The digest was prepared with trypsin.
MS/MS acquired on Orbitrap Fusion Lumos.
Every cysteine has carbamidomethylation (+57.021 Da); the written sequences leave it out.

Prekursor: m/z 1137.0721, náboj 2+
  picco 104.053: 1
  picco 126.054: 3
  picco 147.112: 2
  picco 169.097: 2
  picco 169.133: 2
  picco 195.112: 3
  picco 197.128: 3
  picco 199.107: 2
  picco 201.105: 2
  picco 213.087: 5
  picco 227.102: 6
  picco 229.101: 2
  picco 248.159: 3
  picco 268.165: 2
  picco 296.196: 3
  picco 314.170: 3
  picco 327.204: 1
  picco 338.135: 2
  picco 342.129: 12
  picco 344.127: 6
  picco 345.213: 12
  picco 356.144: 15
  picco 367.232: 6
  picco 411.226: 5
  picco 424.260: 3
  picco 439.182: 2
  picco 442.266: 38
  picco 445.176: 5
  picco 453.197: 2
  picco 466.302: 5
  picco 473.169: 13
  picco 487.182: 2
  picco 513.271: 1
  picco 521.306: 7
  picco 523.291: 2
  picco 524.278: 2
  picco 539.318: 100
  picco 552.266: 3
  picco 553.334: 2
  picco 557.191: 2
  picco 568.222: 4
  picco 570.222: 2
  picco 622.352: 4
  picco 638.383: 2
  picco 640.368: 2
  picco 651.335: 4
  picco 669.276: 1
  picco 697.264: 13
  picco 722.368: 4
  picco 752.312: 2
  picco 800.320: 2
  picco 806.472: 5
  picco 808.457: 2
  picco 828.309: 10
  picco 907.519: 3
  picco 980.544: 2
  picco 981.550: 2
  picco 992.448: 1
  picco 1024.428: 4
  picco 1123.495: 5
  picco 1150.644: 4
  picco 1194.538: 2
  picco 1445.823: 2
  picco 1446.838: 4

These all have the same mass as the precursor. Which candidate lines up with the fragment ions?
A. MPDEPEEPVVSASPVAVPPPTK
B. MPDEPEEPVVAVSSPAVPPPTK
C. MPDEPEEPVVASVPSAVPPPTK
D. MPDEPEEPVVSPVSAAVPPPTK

Choose B, MPDEPEEPVVAVSSPAVPPPTK. Tally of matched b and y ions: 15 for A, 18 for B, 16 for C and 15 for D.

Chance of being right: 99%
Peak labels:
| m/z | ion |
|---|---|
| 147.112 | y1 |
| 248.159 | y2 |
| 345.213 | y3 |
| 442.266 | y4 |
| 539.318 | y5 |
| 638.383 | y6 |
| 806.472 | y8 |
| 980.544 | y10 |
| 1150.644 | y12 |
| 1445.823 | y15 |
| 229.101 | b2 |
| 344.127 | b3 |
| 473.169 | b4 |
| 570.222 | b5 |
| 828.309 | b7 |
| 1024.428 | b9 |
| 1123.495 | b10 |
| 1194.538 | b11 |
| 327.204 | y3-H2O |
| 521.306 | y5-H2O |
| 201.105 | a2 |
| 445.176 | a4 |
| 169.097 | int. PA |
| 169.133 | int. PV-CO |
| 195.112 | int. PP |
| 197.128 | int. PV |
| 199.107 | int. PT |
| 213.087 | int. PD |
| 227.102 | int. EP |
| 268.165 | int. PAV |
| 296.196 | int. PVV |
| 338.135 | int. EPE-H2O |
| 342.129 | int. PDE |
| 356.144 | int. EPE |
| 367.232 | int. PVVA |
| 439.182 | int. PDEP |
| 453.197 | int. PEEP |
| 466.302 | int. PVVAV |
| 552.266 | int. PEEPV |
| 553.334 | int. PVVAVS |
| 568.222 | int. PDEPE |
| 651.335 | int. PEEPVV |
| 697.264 | int. PDEPEE |
| 104.053 | immonium M |
| 981.550 | y10 isotope |